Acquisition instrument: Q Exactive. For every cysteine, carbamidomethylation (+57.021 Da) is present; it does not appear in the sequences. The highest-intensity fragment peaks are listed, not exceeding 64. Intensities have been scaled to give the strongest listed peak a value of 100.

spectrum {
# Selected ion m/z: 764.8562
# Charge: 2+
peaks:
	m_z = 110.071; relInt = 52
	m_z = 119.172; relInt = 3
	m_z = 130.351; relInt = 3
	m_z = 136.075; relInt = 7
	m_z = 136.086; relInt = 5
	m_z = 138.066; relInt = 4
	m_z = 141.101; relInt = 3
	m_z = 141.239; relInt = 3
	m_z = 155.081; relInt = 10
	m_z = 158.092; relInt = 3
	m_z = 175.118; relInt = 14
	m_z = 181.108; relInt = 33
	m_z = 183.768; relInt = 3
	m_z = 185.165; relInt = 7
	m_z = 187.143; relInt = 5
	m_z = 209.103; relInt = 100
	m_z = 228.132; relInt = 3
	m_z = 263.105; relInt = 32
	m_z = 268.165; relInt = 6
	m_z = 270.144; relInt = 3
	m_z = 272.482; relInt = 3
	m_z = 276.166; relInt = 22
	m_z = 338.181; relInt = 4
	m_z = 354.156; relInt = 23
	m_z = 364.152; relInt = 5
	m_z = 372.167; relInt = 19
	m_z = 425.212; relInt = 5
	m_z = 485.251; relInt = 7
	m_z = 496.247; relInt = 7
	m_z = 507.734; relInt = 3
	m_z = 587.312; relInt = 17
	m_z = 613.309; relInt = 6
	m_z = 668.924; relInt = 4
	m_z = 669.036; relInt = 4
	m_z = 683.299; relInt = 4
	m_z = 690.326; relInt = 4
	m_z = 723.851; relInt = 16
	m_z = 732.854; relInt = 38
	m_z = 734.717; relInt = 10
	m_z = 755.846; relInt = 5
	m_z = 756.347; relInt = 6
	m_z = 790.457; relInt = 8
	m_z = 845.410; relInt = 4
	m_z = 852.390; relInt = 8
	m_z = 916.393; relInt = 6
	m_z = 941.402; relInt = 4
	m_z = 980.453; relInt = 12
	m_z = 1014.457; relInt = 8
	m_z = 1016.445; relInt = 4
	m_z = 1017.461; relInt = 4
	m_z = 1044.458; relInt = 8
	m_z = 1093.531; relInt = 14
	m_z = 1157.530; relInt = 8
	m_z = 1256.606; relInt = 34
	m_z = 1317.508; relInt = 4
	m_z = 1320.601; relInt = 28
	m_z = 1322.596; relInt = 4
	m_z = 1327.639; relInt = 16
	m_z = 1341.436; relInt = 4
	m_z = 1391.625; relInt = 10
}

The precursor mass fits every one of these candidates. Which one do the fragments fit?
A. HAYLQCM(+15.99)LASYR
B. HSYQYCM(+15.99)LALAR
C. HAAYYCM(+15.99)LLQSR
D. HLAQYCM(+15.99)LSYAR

It is A, HAYLQCM(+15.99)LASYR.

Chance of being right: 0.99
Assigned peaks: imm(H) (110.071) | imm(Y) (136.075) | y1-NH3 (158.092) | y1 (175.118) | a2 (181.108) | b2 (209.103) | y2 (338.181) | b3-H2O (354.156) | b3 (372.167) | y3 (425.212) | b4 (485.251) | y4 (496.247) | b5 (613.309) | prec-CH4SO++ (732.854) | prec-H2O++ (755.846) | y6 (756.347) | y7-CH4SO (852.390) | y7 (916.393) | y8-CH4SO (980.453) | b8-NH3 (1016.445) | b8-NH3 iso1 (1017.461) | y8 (1044.458) | y9-CH4SO (1093.531) | y9 (1157.530) | y10-CH4SO (1256.606) | y10 (1320.601) | y11-CH4SO (1327.639) | y11 (1391.625)